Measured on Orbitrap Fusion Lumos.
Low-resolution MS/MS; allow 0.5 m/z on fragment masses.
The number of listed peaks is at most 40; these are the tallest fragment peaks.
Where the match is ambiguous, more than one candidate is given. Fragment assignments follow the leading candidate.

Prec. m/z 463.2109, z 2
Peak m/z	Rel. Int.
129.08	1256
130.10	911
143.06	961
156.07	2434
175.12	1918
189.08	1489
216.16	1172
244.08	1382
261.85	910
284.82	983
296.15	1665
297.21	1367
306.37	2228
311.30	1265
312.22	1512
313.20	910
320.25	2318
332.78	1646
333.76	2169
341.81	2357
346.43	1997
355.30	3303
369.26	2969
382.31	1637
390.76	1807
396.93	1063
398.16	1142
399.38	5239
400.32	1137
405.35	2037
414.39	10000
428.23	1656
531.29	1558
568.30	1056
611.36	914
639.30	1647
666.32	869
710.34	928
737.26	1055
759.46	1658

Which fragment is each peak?
y1+ +R (175.12), y4+ +PT(+79.97)D (568.30), y4++ (284.82), y5+ +A (639.30), y5++ (320.25), y6+ +A (710.34), y7++ +S (399.38), b2+ +KS (216.16), p-H3PO4++ (414.39)

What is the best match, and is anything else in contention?
KSAAPT(+79.97)DR
Confidence: 98%

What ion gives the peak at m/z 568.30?
The peak at m/z 568.30 is y4+: the last 4 residues (PTDR), charge 1+.